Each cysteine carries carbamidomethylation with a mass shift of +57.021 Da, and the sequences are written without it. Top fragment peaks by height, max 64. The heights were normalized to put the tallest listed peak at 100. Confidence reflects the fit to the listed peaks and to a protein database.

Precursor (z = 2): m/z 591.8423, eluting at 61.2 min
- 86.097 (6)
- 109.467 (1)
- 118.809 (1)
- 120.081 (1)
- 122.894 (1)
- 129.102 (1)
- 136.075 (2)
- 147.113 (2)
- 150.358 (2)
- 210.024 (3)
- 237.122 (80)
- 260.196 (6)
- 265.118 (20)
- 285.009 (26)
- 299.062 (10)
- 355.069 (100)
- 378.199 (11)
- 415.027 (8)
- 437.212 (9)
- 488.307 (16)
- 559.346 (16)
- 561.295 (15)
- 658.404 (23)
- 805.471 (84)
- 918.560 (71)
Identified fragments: y1 at 147.113; y2 at 260.196; y4 at 488.307; y5 at 559.346; y6 at 658.404; y7 at 805.471; y8 at 918.560; b2 at 265.118; b3 at 378.199; y1-H2O at 129.102; a2 at 237.122; imm. L/I at 86.097; imm. F at 120.081; imm. Y at 136.075
Sequence: TYLFVADLLK, near certain
Mods: none; Mass error: +0.4 ppm; Share of listed intensity explained: 66%; Bonds covered: 7 of 9; Source protein: Sugar ABC transporter, substrate-binding protein (CMN_02385, A0AAI8ZJY0); Position in protein: 347-356; Taxon: Clavibacter nebraskensis; Observed mass: 1181.670 Da

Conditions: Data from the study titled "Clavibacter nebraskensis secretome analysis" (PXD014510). In terms of species, the sample is from Clavibacter nebraskensis NCPPB 2581. Experimental condition: material: bacterial secretome; strain: DOAB232 (weakly aggressive); medium: tomato xylem sap (non-host). Protease: trypsin. The peptides were measured on Q Exactive.